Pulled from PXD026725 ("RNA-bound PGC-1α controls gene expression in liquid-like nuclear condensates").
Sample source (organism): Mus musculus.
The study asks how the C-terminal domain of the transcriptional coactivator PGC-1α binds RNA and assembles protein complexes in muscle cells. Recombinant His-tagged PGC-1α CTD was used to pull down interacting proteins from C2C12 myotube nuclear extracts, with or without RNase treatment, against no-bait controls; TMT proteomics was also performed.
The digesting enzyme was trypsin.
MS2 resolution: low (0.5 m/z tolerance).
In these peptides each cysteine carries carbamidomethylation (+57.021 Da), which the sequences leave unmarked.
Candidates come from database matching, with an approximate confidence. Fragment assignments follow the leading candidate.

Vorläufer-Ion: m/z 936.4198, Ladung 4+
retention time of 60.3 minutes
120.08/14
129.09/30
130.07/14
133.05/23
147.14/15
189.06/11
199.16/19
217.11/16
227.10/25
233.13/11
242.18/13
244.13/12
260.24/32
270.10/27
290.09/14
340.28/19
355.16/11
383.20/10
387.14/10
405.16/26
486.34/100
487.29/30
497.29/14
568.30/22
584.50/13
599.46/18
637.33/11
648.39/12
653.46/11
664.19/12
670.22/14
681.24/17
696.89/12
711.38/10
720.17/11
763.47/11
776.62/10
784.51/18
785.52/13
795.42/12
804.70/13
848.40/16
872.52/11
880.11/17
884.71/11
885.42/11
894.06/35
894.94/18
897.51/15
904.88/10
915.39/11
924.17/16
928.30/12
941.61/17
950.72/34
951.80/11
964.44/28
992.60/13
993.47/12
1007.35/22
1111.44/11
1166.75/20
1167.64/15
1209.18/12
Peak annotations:
120.08,imm(F)
129.09,y1-H2O
147.14,y1
189.06,a2
199.16,b2-H2O
217.11,b2
260.24,y2
290.09,a3
405.16,a4
486.34,y4
487.29,y4 isotope
599.46,y5
648.39,b6
763.47,b14²⁺
784.51,y7
795.42,b7
894.06,b16²⁺
897.51,y8
941.61,b17-H2O²⁺
950.72,b17²⁺
964.44,b9-NH3
1166.75,y11
1167.64,y11 isotope
1209.18,b21²⁺
Best candidate: SETDKSFEGARDDSTCLLCEDCPGDLNALPELK
Reliability: almost certain, 99%
Other possibilities: none close
Modified residues: only the fixed ones | Formula: C153H244N42O61S3 | Explained intensity: 50% | Backbone bonds with an ion: 14 of 32 | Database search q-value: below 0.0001 | From protein: Zinc finger E-box-binding homeobox 1 (Zeb1, Q64318) | Stretches of unproven order: S1-E2, T3-S6, E8-S14, T15-C16, L18-D21, P23-D25, N27-A28, P30-E31